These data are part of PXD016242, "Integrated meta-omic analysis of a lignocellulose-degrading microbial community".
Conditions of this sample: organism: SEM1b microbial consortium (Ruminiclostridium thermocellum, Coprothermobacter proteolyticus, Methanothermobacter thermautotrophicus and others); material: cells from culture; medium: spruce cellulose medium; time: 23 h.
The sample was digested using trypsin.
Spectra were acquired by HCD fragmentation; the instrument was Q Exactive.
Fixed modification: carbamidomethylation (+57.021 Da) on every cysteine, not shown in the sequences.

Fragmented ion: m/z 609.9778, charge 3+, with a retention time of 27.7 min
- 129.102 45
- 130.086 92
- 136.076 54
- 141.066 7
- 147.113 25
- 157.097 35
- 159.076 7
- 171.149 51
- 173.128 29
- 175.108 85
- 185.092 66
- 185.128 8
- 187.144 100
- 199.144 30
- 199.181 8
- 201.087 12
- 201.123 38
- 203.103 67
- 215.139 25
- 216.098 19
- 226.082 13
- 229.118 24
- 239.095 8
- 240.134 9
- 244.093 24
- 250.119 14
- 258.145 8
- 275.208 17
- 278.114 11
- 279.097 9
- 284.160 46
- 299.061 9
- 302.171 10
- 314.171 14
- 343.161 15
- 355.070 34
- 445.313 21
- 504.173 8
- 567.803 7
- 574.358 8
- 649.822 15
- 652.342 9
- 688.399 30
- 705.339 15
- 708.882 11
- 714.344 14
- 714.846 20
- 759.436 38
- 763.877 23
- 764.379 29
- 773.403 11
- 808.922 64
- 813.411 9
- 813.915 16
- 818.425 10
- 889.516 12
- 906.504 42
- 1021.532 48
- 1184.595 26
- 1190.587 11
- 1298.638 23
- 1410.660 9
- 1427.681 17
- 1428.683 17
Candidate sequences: {"TTVVENYDFANEGLKK": "firm, 99%"}
Monoisotopic mass: 1826.9050 Da | Mass error: +3.6 ppm | Species: Acetivibrio thermocellus | Order not shown by the fragments: G13-L14
Marked peaks: {"147.113": "y1", "275.208": "y2", "445.313": "y4", "574.358": "y5", "688.399": "y6", "759.436": "y7", "906.504": "y8", "1021.532": "y9", "1184.595": "y10", "1298.638": "y11", "649.822": "y11++", "1427.681": "y12", "714.344": "y12++", "763.877": "y13++", "813.411": "y14++", "203.103": "b2", "302.171": "b3", "129.102": "y1-H2O", "130.086": "y1-NH3", "1410.660": "y12-NH3", "705.339": "y12-H2O++", "185.092": "b2-H2O", "284.160": "b3-H2O", "175.108": "a2", "171.149": "internal-VV-CO", "173.128": "internal-TV-CO", "199.144": "internal-VV", "201.123": "internal-TV", "216.098": "internal-EN-CO", "226.082": "internal-EN-H2O", "229.118": "internal-VE", "244.093": "internal-EN", "250.119": "internal-NY-CO", "278.114": "internal-NY", "279.097": "internal-YD", "343.161": "internal-VEN", "136.076": "Imm-Y", "714.846": "y12++ isotope", "764.379": "y13++ isotope", "813.915": "y14++ isotope", "1428.683": "y12 isotope"}